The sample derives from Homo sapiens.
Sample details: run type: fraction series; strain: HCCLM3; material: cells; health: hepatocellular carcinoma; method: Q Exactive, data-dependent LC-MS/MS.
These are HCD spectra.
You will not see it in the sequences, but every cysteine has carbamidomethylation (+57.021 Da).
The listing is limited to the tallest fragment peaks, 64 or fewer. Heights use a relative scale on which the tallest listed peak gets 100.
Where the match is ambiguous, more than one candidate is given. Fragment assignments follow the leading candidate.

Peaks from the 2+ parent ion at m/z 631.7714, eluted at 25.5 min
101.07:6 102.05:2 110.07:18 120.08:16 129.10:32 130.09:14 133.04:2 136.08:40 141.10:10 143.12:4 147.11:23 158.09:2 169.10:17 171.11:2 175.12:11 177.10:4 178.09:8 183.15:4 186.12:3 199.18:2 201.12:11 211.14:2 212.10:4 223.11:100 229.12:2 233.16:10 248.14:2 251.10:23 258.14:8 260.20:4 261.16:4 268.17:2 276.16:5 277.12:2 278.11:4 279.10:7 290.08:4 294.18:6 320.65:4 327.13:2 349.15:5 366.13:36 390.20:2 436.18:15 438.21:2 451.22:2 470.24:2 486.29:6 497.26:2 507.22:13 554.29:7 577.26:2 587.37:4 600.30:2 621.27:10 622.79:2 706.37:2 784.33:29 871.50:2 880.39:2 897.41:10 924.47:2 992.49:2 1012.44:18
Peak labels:
ion	m/z
y_1	147.11
y_2	276.16
y_3	436.18
y_4	507.22
y_5	621.27
y_6	784.33
y_7	897.41
y_8	1012.44
b_2	251.10
b_3	366.13
y_1-H2O	129.10
y_1-NH3	130.09
y_2-H2O	258.14
y_7-NH3	880.39
a_2	223.11
int. DI-CO	201.12
int. DI	229.12
int. YN	278.11
int. YD	279.10
int. CE	290.08
int. YNA	349.15
imm E	102.05
imm C(cam)	133.04
imm Y	136.08
Assignment: SYDIYNACEK, 99%
Mods: only the fixed ones
Elemental formula: C54H79N13O20S
Matched intensity: 68%
Protein's organism: Homo sapiens
Measured neutral mass: 1261.528 Da